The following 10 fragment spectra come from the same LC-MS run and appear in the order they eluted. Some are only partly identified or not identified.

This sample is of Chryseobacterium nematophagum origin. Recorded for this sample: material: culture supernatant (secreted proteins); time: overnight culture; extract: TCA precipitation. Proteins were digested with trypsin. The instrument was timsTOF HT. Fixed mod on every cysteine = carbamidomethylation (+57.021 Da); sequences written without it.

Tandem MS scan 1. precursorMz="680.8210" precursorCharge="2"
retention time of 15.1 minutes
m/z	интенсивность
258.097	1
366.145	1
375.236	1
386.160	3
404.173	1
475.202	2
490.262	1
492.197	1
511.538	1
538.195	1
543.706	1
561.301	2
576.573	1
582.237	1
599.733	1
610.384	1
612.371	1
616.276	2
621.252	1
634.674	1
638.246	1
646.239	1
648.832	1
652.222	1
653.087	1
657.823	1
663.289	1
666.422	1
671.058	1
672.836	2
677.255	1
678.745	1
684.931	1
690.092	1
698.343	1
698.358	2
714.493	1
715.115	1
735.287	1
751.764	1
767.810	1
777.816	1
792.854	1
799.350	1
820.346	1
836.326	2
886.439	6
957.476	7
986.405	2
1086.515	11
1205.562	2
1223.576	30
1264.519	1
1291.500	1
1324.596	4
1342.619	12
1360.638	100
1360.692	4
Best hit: unknown

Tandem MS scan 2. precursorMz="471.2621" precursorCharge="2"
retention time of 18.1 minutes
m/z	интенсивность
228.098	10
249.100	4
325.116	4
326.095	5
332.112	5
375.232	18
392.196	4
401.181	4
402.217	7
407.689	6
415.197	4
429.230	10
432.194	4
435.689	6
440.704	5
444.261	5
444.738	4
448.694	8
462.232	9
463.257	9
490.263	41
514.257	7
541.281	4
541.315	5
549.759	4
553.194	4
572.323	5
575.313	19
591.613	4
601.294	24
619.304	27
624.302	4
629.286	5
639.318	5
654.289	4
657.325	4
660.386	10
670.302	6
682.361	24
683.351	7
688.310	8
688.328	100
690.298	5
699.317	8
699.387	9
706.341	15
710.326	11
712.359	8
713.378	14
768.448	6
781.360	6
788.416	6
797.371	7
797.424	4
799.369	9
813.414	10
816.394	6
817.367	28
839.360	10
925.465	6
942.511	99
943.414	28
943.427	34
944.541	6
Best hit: no confident match

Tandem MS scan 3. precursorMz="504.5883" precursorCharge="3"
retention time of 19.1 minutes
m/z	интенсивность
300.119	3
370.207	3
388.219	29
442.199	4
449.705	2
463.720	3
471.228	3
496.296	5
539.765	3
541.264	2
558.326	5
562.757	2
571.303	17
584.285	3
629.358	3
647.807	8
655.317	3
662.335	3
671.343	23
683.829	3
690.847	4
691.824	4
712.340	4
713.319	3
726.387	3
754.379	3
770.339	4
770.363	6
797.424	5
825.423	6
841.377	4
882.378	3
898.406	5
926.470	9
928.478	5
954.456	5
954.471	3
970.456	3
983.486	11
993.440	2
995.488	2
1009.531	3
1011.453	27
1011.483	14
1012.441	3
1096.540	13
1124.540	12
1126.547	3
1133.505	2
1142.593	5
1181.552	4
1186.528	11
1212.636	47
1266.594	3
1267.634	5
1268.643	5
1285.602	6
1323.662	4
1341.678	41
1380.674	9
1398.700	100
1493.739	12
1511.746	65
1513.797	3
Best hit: not identified

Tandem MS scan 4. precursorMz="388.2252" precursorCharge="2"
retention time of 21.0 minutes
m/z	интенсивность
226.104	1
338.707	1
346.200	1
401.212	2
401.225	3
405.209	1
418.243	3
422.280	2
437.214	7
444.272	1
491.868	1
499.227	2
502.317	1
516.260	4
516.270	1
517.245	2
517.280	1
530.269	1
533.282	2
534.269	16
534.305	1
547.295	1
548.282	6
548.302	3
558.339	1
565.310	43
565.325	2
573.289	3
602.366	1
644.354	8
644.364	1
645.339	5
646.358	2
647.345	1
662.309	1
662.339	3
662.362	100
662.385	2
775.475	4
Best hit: no confident match

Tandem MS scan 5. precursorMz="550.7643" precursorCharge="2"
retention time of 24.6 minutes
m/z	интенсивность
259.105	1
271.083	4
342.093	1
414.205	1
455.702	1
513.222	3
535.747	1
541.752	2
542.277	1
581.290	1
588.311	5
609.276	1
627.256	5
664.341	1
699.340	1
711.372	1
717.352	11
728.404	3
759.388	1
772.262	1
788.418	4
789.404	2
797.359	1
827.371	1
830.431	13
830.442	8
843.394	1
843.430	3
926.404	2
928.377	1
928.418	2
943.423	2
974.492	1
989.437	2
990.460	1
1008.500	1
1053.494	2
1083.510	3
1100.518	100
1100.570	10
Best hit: no confident match

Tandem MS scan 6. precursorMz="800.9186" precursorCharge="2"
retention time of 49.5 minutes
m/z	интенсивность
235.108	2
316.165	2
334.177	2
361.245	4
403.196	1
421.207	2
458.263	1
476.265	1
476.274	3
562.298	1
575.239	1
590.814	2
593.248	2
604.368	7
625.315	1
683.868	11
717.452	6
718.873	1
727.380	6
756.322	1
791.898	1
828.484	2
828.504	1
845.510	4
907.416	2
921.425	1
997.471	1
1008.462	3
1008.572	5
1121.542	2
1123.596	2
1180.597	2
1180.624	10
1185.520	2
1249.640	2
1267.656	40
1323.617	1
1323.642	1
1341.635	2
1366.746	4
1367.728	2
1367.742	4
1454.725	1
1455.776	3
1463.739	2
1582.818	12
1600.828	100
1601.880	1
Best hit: no peptide assigned

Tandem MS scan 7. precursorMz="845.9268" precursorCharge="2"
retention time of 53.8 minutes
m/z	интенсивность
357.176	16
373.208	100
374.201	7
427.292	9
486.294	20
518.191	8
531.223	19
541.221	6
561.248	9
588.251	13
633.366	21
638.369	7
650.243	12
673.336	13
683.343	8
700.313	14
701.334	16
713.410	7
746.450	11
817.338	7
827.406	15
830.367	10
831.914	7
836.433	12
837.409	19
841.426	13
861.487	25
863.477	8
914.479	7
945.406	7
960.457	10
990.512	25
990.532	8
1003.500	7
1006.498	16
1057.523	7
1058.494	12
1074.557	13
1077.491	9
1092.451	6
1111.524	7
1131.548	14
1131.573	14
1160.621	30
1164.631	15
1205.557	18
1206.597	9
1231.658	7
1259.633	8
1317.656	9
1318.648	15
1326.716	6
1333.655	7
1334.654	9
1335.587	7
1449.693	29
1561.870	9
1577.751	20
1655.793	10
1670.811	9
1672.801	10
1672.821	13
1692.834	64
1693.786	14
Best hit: none found

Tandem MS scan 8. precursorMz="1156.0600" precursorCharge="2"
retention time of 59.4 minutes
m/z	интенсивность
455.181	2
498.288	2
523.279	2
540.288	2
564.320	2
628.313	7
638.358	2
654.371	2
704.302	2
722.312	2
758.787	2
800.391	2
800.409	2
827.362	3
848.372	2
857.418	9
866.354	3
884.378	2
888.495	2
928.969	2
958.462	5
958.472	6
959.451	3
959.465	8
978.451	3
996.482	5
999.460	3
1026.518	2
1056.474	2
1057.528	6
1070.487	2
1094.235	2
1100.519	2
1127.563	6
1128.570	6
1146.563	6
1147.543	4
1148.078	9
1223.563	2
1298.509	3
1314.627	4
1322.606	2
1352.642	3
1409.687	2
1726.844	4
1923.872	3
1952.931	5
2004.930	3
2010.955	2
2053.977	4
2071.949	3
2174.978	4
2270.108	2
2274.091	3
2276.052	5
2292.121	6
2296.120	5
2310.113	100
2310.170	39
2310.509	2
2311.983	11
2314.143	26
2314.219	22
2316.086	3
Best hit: not identified
Seems to contain ions of: GSIFYNNSLWAVTGATGGGYFK (2+), giving 628.313 y6; 800.391 y8; 857.418 y9; 958.462 y10; 996.482 b9; 1057.528 y11; 1128.570 y12

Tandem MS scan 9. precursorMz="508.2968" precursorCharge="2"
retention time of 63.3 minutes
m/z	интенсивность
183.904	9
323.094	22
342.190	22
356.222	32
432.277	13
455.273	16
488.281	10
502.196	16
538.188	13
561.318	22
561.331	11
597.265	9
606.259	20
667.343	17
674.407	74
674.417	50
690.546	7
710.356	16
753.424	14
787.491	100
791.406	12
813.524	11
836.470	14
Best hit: no reliable match

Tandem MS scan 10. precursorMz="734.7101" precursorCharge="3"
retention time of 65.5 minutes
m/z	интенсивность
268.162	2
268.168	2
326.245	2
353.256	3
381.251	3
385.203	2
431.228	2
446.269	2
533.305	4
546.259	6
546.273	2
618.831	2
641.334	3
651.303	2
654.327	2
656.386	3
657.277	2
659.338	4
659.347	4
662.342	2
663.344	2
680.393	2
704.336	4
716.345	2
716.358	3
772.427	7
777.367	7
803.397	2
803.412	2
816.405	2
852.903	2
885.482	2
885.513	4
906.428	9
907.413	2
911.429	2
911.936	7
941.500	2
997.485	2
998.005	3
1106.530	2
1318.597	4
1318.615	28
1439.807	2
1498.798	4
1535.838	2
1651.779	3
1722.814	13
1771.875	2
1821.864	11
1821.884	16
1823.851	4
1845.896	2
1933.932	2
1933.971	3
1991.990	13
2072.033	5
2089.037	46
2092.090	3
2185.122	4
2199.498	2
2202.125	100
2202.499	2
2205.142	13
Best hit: no reliable match